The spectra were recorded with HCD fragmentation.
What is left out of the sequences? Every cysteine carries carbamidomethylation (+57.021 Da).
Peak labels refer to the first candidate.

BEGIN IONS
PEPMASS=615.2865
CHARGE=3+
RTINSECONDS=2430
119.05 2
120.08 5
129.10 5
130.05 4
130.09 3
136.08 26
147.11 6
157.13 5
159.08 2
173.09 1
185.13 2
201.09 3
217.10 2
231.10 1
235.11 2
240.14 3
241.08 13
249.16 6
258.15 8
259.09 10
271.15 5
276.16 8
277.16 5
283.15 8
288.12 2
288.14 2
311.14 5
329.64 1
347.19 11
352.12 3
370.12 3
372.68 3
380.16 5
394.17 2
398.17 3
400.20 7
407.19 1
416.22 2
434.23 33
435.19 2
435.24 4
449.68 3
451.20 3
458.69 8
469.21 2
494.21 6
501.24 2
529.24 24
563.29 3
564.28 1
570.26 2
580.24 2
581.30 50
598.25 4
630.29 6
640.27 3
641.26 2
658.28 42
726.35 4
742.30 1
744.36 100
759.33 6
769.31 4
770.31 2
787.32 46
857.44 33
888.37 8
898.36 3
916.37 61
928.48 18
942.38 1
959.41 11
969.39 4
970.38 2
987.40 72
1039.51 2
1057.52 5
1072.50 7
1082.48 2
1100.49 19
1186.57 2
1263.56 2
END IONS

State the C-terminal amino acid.
K = lysine.

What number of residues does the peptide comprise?
15 residues.

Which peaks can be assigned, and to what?
ion	m/z
y1 +K	147.11
y2 +E	276.16
y3 +A	347.19
y4 +S	434.23
y5 +F	581.30
y6 +Y	744.36
y6++	372.68
y7 +I	857.44
y8 +A	928.48
y9 +E	1057.52
y10 +E	1186.57
b2 +RN	271.15
b3 +E	400.20
b4 +E	529.24
b5 +E	658.28
b5++	329.64
b6 +E	787.32
b6++	394.17
b7 +E	916.37
b7++	458.69
b8 +A	987.40
b8++	494.21
b9 +I	1100.49
b10 +Y	1263.56
y1-H2O	129.10
y1-NH3	130.09
y2-H2O	258.15
y4-H2O	416.22
y5-H2O	563.29
y6-H2O	726.35
y9-H2O	1039.51
b5-H2O	640.27
b6-H2O	769.31
b7-H2O	898.36
b7-H2O++	449.68
b8-H2O	969.39
b8-NH3	970.38
b9-H2O	1082.48
a4	501.24
a5	630.29
a6	759.33
a7	888.37
a8	959.41
a9	1072.50
AI-CO internal	157.13
SA internal	159.08
EA-CO internal	173.09
AI internal	185.13
EA internal	201.09
FS-H2O internal	217.10
EE-CO internal	231.10
FS internal	235.11
EE-H2O internal	241.08
IY-CO internal	249.16
EE internal	259.09
IY internal	277.16
YF-CO internal	283.15
SAE internal	288.12
YF internal	311.14
YFS-H2O internal	380.16
YFS internal	398.17
FSAE internal	435.19
YFSA internal	469.21
immonium F	120.08
immonium Y	136.08

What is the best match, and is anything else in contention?
#1 RNEEEEEAIYFSAEK, secure, 99%

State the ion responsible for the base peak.
m/z 744.36 = y6; the last 6 residues (YFSAEK), charge 1+.

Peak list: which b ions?
b2, b3, b4, b5, b6, b7, b8, b9 and b10.

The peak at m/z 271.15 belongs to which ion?
m/z 271.15: b2, the first 2 residues (RN), charge 1+.

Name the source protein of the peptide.
Stromal interaction molecule 2 (STIM2, Q9P246), residues 572 to 586.